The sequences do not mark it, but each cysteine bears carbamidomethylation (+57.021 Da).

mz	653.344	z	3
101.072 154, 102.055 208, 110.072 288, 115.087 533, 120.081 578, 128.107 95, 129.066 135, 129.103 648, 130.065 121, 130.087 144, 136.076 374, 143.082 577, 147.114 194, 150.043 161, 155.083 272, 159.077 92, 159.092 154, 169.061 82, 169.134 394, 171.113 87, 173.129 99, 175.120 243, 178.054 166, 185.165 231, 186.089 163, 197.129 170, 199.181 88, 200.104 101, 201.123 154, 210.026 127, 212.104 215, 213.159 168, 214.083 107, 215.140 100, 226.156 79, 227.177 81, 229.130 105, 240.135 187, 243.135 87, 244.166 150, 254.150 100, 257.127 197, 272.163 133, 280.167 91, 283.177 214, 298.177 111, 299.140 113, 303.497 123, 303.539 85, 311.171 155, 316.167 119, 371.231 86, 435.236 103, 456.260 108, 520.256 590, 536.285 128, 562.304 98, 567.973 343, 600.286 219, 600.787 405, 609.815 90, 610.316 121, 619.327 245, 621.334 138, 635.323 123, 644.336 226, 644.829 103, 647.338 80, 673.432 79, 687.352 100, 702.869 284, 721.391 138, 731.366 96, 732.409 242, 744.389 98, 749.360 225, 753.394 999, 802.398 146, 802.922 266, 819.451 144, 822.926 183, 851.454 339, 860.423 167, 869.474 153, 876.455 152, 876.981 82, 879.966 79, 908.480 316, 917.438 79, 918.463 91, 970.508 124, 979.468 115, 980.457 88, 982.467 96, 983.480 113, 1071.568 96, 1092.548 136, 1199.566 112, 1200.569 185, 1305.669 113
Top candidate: AAGGPVTVSFTTHLVPM[Oxidation]TR
Estimated confidence: high, 99%
PTMs: oxidation on M17
Molecular formula: C86H140N24O26S
Monoisotopic mass: 1957.0091 Da
Intensity explained: 57%
Bond coverage: 16 of 18
Source protein: N-acetyl-gamma-glutamyl-phosphate reductase (argC, A0ABT6TU42)
Residues whose order the peaks leave open: M17-T18
Peaks accounted for:
- 175.120: y1+
- 212.104: y3++
- 520.256: y4+
- 619.327: y5+
- 732.409: y6+
- 869.474: y7+
- 435.236: y7++
- 970.508: y8+
- 1071.568: y9+
- 536.285: y9++
- 609.815: y10++
- 1305.669: y11+
- 702.869: y12++
- 753.394: y13++
- 802.922: y14++
- 851.454: y15++
- 879.966: y16++
- 908.480: y17++
- 143.082: b2+
- 200.104: b3+
- 257.127: b4+
- 456.260: y4-CH4SO+
- 644.336: y11-H2O++
- 644.829: y11-NH3++
- 721.391: y13-CH4SO++
- 744.389: y13-H2O++
- 819.451: y15-CH4SO++
- 115.087: a2+
- 229.130: a4+
- 647.338: prec-H2O+++
- 101.072: int AG-CO
- 129.066: int AG
- 155.083: int GP
- 169.134: int PV-CO
- 173.129: int VT-CO
- 185.165: int LV-CO
- 186.089: int AGG
- 197.129: int PV
- 201.123: int VT
- 213.159: int LV
- 254.150: int GPV
- 280.167: int PVT-H2O
- 298.177: int PVT
- 311.171: int GGPV
- 110.072: imm. H
- 120.081: imm. F
- 610.316: y10++ isotope

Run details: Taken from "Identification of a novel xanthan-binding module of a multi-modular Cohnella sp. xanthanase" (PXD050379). The biological source of the sample is Cohnella sp. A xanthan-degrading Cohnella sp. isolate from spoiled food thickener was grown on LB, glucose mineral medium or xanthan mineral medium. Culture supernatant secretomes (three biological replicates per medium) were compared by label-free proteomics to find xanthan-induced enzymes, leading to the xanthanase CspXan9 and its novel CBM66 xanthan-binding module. Recorded for this sample: strain: 56 VKM B-36720; genome: JAZDQE000000000; material: culture supernatant (secretome); extract: in-gel tryptic digest. The peptides come from proteins digested with trypsin. For these measurements the instrument was Q Exactive HF and fragmentation was done by HCD.